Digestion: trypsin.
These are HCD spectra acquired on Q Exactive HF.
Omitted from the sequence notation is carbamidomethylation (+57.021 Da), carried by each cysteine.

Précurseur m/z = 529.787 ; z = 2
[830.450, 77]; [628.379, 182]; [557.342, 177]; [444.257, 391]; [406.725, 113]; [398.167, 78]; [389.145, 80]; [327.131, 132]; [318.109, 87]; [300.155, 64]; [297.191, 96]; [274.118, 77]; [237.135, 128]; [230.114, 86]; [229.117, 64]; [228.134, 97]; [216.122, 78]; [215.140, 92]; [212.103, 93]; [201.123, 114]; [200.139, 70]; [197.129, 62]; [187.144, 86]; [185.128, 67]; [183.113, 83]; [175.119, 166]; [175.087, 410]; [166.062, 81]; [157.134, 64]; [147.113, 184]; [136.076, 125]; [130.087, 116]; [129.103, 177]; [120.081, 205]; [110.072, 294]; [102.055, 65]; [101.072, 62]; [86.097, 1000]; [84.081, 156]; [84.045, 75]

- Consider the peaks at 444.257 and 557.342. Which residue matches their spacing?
  Measured gap 113.085 versus residue mass 113.084: a match to leucine or isoleucine (L/I).

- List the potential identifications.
    LDW[Oxidation]ALPTAR 90%

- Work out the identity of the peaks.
  86.097,imm. L/I
175.119,y1
201.123,a2
229.117,b2
389.145,internal DW[Oxidation]A
406.725,y7-H2O++
444.257,y4
557.342,y5
628.379,y6
830.450,y7

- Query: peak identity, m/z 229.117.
  The ion observed at m/z 229.117 is b2. It represents the first 2 residues (LD), charge 1+.

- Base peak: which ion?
  The ion imm. L/I gives the peak at m/z 86.097; it corresponds to the immonium ion of leucine or isoleucine.

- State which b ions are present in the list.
  b2.

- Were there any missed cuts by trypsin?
  The peptide contains none.